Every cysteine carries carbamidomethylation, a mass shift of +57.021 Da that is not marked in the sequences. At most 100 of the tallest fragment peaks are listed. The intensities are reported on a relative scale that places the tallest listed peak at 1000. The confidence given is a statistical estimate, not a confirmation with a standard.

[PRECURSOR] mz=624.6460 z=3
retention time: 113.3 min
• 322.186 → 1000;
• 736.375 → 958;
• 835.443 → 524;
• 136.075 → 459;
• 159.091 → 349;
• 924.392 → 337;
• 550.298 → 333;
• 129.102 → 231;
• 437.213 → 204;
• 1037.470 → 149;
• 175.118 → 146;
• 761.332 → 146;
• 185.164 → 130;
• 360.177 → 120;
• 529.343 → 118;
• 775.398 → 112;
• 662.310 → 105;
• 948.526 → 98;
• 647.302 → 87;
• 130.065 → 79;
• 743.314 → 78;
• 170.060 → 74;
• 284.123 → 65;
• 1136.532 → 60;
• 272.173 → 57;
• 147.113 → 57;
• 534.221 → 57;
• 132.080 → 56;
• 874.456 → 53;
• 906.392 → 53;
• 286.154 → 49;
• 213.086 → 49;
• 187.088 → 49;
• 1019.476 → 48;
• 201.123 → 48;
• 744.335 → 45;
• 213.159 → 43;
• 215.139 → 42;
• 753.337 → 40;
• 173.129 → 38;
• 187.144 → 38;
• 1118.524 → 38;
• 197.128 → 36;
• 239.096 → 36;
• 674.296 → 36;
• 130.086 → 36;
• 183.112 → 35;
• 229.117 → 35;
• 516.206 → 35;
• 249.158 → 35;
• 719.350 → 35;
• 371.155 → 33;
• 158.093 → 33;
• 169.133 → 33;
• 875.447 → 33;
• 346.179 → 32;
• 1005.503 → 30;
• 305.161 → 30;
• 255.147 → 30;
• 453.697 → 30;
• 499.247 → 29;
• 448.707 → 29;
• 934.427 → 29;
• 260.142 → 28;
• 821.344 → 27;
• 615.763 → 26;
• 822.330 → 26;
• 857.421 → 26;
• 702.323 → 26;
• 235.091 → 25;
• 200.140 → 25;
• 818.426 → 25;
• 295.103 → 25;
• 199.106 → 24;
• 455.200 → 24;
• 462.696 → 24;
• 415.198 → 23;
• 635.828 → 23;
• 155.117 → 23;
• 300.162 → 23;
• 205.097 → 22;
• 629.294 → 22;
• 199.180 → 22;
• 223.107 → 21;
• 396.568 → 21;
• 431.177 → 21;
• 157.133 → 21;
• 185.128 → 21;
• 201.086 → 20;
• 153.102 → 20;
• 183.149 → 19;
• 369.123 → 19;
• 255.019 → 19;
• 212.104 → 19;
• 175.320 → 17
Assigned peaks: y2 at 322.186 | y5 at 736.375 | y6 at 835.443 | Y immonium at 136.075 | W immonium at 159.091 | b8 at 924.392 | y4 at 550.298 | y3 at 437.213 | b9 at 1037.470 | y1 at 175.118 | b7 at 761.332 | int(LV-CO) at 185.164 | y5-NH3++ at 360.177 | y7 at 948.526 | int(PDASYL) at 647.302 | b7-H2O at 743.314 | int(PDA) at 284.123 | int(PDASY) at 534.221 | int(VW) at 286.154 | int(PD) at 213.086 | b3-H2O++ at 187.088 | int(LD-CO) at 201.123 | int(LV) at 213.159 | b10-H2O at 1118.524 | b6 at 674.296 | int(LD) at 229.117 | y5-NH3 at 719.350 | int(PDAS) at 371.155 | y1-NH3 at 158.093 | y2-NH3 at 305.161 | b8-H2O++ at 453.697 | int(MK) at 260.142 | a2 at 235.091 | b8++ at 462.696 | int(WLD) at 415.198
Match: MMKPDASYLVWLDFR
Confidence in the match: 0.99
Formula: C87H130N20O22S2
Protein match: cysteine-S-conjugate beta-lyase (BATR1942_13565, A0ABN3ZDB3)
Species: Bacillus atrophaeus

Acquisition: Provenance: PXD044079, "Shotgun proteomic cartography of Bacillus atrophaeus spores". Species: Bacillus atrophaeus ATCC 9372. Conditions of this sample: strain: ATCC 9372; material: spores; extract: SDS-PAGE single band, trypsin digest. Proteolytic enzyme: trypsin. Measurements were performed with Q Exactive HF as the instrument.